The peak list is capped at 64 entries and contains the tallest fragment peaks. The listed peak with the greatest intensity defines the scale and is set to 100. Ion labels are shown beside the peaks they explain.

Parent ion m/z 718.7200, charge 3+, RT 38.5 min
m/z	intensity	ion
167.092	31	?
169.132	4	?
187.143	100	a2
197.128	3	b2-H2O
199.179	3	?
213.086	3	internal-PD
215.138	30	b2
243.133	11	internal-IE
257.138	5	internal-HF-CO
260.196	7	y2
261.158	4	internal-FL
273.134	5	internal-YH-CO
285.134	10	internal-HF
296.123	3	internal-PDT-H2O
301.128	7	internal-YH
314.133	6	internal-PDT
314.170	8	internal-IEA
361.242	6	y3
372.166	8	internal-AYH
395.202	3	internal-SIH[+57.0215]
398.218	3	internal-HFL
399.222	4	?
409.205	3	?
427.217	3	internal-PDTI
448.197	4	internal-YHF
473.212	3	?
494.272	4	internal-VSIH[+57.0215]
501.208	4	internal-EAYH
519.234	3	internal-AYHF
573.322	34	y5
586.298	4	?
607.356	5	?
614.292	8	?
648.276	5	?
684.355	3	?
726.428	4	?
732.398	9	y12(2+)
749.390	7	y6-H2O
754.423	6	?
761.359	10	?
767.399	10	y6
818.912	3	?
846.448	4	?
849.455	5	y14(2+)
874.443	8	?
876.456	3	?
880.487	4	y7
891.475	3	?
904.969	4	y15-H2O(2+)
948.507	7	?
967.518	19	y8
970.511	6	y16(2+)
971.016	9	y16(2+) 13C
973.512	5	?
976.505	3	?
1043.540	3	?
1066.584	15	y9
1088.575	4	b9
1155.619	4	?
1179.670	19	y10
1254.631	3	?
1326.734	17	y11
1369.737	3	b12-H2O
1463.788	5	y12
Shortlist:
1) TIIEAYHFLVSIH[+57.0215]PDTIK	strong
Formula: C101H156N24O28
Calculated mass: 2153.1521 Da
Cleavages seen: 12 of 17
Protein match: Heat shock protein DnaJ domain protein (Fjoh_4342, A5FBR5)
Protein positions: 54-71
Protein's organism: Flavobacterium johnsoniae
Neutral mass: 2153.138 Da

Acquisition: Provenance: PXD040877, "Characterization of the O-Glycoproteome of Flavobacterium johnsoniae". In terms of species, the sample is from Flavobacterium johnsoniae UW101. Cells fractionated into membrane, soluble and culture fluid; SDS-PAGE, 12 gel bands excised, in-gel trypsin digestion; label-free LC-MS/MS on Orbitrap Fusion Lumos. Sample details: strain: UW101; material: soluble fraction; extract: SDS-PAGE gel bands, trypsin digest. Enzymatic digestion was performed using trypsin. Instrument used: Orbitrap Fusion Lumos.